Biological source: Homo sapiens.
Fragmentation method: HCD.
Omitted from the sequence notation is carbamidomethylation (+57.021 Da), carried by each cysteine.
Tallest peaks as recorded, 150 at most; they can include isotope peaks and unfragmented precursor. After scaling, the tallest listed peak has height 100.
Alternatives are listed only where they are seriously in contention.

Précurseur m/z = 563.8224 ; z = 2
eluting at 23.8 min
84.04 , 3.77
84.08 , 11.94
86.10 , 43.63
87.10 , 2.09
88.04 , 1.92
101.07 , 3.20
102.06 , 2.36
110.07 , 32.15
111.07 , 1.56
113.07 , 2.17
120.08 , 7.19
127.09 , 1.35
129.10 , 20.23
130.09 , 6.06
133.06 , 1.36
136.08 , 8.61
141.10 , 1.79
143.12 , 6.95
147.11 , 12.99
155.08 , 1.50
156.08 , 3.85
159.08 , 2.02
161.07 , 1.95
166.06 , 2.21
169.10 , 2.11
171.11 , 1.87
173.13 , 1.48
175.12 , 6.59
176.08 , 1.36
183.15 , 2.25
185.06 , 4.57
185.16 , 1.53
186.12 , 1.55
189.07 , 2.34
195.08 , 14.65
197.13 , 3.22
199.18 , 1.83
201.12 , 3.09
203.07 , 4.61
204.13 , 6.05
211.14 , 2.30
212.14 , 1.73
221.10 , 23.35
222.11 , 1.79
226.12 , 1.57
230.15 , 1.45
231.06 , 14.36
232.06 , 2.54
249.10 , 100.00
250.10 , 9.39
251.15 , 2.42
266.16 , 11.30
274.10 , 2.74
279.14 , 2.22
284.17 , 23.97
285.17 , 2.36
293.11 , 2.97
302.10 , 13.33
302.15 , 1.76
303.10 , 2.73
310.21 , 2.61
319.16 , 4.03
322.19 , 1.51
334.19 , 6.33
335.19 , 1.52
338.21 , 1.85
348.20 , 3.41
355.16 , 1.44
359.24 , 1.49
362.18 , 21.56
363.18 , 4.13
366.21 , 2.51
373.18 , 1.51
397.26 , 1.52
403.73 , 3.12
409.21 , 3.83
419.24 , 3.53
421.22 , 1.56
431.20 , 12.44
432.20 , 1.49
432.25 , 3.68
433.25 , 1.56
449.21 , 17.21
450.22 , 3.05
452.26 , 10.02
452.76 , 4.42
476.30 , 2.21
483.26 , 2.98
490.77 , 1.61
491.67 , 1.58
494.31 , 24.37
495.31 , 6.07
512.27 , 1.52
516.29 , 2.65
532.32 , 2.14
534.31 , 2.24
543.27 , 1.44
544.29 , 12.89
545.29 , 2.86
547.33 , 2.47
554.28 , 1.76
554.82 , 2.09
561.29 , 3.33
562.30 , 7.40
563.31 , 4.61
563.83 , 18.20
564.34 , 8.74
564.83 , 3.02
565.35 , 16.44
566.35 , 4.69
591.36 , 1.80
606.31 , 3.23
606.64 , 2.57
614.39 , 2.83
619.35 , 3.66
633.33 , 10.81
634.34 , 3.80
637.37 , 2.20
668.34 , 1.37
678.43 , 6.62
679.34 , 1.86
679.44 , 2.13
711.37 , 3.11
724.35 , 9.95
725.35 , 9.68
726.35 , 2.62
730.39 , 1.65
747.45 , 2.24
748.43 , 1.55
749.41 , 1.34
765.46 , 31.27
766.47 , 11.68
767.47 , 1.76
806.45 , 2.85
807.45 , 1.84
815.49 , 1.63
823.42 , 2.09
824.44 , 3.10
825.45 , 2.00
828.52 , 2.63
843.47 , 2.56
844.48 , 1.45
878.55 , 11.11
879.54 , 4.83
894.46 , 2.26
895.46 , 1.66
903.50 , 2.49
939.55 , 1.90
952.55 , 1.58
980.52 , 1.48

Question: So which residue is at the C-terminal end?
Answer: Residue: lysine (K).

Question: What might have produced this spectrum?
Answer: [Gln->pyro-Glu]-QHISLAPIHK
Estimated confidence: 0.99

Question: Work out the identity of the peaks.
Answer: 84.04 a1+, 84.08 Imm-K-NH3, 86.10 Imm-L/I, 87.10 Imm-L/I iso1, 101.07 Imm-Q, 110.07 Imm-H, 111.07 Imm-H iso1, 129.10 y1-H2O+, 130.09 y1-NH3+, 141.10 AP-CO internal, 147.11 y1+, 169.10 AP internal, 173.13 IS-CO internal, 183.15 PI-CO internal, 201.12 IS internal, 211.14 PI internal, 221.10 a2+, 222.11 a2+ iso1, 249.10 b2+, 250.10 b2+ iso1, 251.15 HI internal, 266.16 y2-H2O+, 284.17 y2+, 285.17 y2+ iso1, 334.19 a3+, 335.19 a3+ iso1, 348.20 PIH internal, 362.18 b3+, 363.18 b3+ iso1, 397.26 y3+, 419.24 APIH internal, 421.22 a4+, 431.20 b4-H2O+, 449.21 b4+, 450.22 b4+ iso1, 476.30 y4-H2O+, 490.77 b9++, 494.31 y4+, 495.31 y4+ iso1, 544.29 b5-H2O+, 545.29 b5-H2O+ iso1, 554.82 p-H2O++, 633.33 b6+, 634.34 b6+ iso1, 678.43 y6+, 679.44 y6+ iso1, 730.39 b7+, 747.45 y7-H2O+, 748.43 y7-NH3+, 765.46 y7+, 766.47 y7+ iso1, 767.47 y7+ iso2, 843.47 b8+, 844.48 b8+ iso1, 878.55 y8+, 879.54 y8+ iso1, 980.52 b9+

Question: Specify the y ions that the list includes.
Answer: y1, y2, y3, y4, y6, y7 and y8.